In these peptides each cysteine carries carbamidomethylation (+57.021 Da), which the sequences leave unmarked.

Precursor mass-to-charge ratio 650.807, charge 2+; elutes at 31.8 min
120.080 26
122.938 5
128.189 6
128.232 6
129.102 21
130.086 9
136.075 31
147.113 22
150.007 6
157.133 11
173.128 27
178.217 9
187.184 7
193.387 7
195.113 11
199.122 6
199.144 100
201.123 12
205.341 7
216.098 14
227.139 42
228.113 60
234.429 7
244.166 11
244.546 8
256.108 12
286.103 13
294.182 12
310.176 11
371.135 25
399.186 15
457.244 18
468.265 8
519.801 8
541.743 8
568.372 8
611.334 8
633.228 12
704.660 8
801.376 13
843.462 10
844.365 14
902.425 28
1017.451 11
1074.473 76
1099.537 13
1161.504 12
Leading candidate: [Delta:H(2)C(2)]-ISGDTTNEYFK - 80%; or something unlisted - 20%
Neutral mass: 1299.599 Da
Interpreted peaks: 199.144 = a(2) | 1074.473 = y(9) | 227.139 = b(2) | 136.075 = Imm-Y | 902.425 = y(7) | 120.080 = Imm-F | 147.113 = y(1) | 129.102 = y(1)-H2O | 457.244 = y(3) | 399.186 = b(4) | 844.365 = b(8) | 216.098 = int. TN | 801.376 = y(6) | 294.182 = y(2) | 1161.504 = y(10) | 1017.451 = y(8) | 130.086 = y(1)-NH3

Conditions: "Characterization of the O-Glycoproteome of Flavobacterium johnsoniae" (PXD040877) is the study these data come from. This sample is of Flavobacterium johnsoniae UW101 origin. Conditions of this sample: strain: UW101; extract: SDS-PAGE gel bands, trypsin digest. Digest: trypsin. Spectrometer: Orbitrap Fusion Lumos.